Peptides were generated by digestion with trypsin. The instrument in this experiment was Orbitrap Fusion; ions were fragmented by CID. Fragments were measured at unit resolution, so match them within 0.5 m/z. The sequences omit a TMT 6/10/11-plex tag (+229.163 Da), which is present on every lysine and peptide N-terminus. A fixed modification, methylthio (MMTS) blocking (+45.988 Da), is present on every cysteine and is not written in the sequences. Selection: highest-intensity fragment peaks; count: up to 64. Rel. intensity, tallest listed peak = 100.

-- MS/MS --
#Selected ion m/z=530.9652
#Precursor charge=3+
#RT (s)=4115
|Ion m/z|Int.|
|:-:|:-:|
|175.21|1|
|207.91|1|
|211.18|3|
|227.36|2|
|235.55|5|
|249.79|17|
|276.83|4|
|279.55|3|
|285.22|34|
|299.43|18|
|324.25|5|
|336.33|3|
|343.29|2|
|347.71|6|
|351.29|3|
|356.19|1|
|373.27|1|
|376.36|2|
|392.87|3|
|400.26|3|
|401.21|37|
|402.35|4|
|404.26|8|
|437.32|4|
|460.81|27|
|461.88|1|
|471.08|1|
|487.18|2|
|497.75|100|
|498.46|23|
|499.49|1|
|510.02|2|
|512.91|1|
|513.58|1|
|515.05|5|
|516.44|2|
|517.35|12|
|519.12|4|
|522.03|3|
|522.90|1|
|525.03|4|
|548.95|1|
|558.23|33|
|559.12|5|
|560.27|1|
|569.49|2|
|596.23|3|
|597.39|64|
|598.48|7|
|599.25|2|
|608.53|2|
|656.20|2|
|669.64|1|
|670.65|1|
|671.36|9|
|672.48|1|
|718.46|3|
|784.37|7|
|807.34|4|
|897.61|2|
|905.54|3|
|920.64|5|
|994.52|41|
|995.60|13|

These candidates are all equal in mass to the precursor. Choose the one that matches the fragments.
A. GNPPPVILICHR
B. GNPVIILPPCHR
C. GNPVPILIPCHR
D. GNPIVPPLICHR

GNPVPILIPCHR, candidate C. The b and y ions that match come to 6 for A, 10 for B, 17 for C and 8 for D.

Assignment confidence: 99%
Annotated peaks: 249.79 b3++, 336.33 y5++, 392.87 y6++, 401.21 b2, 402.35 b2 13C, 404.26 b6++, 460.81 b7++, 497.75 y8++, 517.35 b8++, 558.23 y4, 559.12 y4 13C, 597.39 b4, 598.48 b4 13C, 671.36 y5, 672.48 y5 13C, 784.37 y6, 807.34 b6, 897.61 y7, 920.64 b7, 994.52 y8, 995.60 y8 13C